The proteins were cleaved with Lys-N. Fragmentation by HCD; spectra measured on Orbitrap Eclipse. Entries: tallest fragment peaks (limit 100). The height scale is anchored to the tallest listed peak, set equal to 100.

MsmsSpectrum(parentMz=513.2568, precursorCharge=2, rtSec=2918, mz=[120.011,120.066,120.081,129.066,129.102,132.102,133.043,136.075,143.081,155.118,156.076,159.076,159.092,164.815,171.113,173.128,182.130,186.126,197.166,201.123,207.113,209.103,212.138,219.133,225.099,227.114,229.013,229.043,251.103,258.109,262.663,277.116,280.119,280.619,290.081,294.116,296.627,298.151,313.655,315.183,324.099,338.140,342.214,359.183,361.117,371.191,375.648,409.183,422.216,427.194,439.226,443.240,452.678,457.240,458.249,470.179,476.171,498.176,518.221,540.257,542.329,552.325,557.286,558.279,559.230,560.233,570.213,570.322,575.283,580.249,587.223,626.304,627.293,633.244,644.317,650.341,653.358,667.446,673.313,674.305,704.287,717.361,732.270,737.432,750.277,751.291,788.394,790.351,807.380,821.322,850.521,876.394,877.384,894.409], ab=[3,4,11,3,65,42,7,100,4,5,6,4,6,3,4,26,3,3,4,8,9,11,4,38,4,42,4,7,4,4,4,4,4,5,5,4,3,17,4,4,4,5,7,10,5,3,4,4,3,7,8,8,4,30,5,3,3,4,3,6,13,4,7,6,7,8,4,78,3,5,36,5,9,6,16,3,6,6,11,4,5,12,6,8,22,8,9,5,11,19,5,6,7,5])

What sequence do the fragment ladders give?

For the precursor at m/z 513.2568 in charge state 2+, the neutral mass is 1024.499 Da.

b ions read from the N-terminal end; the starting point is a proton (1.007):
b2 315.183: +314.176 = tentatively K + W, order unknown
b3 443.240: +128.057 = Q
b4 557.286: +114.046 = N
b5 644.317: +87.031 = S
b6 807.380: +163.063 = Y
b7 894.409: +87.029 = S
Going from the last b ion to the whole peptide (MH+ minus water): 113.09 = L/I

That gives <gap 314.176>QNSYSL; these steps do not settle the rest. I and L are not distinguished.

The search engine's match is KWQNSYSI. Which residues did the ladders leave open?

Gap 314.176 -> KW (314.174)
Whole peptide: calculated 1024.498 Da, measured 1024.499.

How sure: high
What each peak is: [(132.10, "y1"), (219.13, "y2"), (315.18, "b2"), (443.24, "b3"), (557.29, "b4"), (644.32, "b5"), (807.38, "b6"), (894.41, "b7"), (201.12, "y2-H2O"), (298.15, "b2-NH3"), (540.26, "b4-NH3"), (626.30, "b5-H2O"), (627.29, "b5-NH3"), (313.66, "b5-H2O^2"), (790.35, "b6-NH3"), (876.39, "b7-H2O"), (877.38, "b7-NH3"), (136.08, "imm(Y)"), (159.09, "imm(W)")]
Likely also present: KAAADLM(ox)AYC(cam)EAHA (3+, m/z 513.23): y2 227.11, b4 342.21, y4 427.19, b5 457.24, b6 570.32, y5 587.22, b7 717.36, b8 788.39, y7 821.32